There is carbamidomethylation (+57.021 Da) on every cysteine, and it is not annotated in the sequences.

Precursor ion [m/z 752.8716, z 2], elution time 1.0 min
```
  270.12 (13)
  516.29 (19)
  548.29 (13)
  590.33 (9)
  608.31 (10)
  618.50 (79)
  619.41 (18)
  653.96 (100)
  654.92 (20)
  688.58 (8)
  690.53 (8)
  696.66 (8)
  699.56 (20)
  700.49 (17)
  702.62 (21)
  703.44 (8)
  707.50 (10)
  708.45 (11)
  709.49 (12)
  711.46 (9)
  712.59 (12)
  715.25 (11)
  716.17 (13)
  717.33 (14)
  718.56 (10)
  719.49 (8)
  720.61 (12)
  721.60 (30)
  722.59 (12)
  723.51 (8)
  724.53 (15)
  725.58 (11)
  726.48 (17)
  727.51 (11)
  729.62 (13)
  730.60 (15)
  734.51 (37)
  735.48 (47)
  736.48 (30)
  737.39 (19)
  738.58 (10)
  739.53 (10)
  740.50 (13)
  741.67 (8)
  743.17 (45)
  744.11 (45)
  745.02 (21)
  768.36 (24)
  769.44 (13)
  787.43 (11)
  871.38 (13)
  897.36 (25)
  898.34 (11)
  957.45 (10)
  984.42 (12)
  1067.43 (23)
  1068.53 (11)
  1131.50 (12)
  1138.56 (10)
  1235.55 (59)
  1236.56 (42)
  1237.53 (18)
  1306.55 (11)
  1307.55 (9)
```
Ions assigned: 548.29 (y4), 768.36 (y6 +GY), 897.36 (y7 +E), 1067.43 (y9 +GL), 1138.56 (y10 +A), 1235.55 (y11 +P), 618.50 (y11^2), 1306.55 (y12 +A), 653.96 (y12^2), 270.12 (b3 +TPA), 608.31 (b7), 957.45 (b10 +EGY), 590.33 (b7-18), 744.11 (precursor-18^2), 769.44 (y6 M+1), 898.34 (y7 M+1), 1068.53 (y9 M+1), 1236.56 (y11 M+1), 1307.55 (y12 M+1)
Best hit: TPAPAGLEGYWQSK, 0.99
PTMs: none; Chemical formula: C69H101N17O21; Calculated monoisotopic mass: 1503.7358 Da; Mass error: -4.7 ppm; Matched intensity: 42%; Backbone bonds with an ion: 7 of 13; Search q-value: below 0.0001; Stretches of unproven order: T1-P2, G6-L7, G9-Y10, W11-K14

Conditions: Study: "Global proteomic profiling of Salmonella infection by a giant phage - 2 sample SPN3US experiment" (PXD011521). Enzymatic digestion was performed using trypsin. Which instrument? LTQ Orbitrap Velos. Expect fragment mass errors of up to 0.5 m/z.